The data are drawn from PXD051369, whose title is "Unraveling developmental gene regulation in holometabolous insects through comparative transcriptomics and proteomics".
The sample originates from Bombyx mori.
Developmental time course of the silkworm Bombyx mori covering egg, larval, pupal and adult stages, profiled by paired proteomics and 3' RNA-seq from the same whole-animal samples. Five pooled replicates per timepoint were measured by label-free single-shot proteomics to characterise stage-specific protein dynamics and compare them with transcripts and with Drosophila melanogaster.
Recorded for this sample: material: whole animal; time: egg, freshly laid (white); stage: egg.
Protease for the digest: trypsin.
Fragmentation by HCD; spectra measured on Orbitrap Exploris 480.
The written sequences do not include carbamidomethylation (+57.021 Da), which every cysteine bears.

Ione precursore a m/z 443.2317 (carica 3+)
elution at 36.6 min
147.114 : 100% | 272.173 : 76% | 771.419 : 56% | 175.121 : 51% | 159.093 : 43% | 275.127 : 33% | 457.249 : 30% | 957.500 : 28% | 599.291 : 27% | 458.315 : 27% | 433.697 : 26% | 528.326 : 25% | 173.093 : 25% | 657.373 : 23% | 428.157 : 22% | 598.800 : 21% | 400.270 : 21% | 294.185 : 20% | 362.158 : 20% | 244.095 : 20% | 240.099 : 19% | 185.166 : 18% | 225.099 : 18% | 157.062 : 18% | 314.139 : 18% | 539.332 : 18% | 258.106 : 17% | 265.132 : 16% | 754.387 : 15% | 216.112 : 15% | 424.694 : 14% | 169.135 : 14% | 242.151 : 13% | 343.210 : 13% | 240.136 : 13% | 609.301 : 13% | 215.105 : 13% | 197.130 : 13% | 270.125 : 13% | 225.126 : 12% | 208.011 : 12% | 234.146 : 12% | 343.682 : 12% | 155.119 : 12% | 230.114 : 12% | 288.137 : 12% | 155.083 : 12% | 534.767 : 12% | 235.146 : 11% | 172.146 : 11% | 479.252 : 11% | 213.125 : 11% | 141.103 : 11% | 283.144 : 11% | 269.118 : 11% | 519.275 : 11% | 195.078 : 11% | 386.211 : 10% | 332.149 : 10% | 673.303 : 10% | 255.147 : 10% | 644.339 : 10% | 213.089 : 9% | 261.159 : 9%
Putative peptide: IQEWNEQKPR [near certain, 99%]
Modifications: none | Formula: C58H90N18O18 | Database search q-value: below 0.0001 | Organism: Bombyx mori | Observed mass: 1326.673 Da
Annotated peaks: 159.093 = W immonium, 175.121 = y1, 225.126 = b2-NH3, 242.151 = b2, 255.147 = y2-NH3, 272.173 = y2, 386.211 = y6^2, 400.270 = y3, 479.252 = y7^2, 528.326 = y4, 534.767 = y8-H2O^2, 598.800 = y9-H2O^2, 599.291 = y9-NH3^2, 657.373 = y5, 754.387 = y6-NH3, 771.419 = y6, 957.500 = y7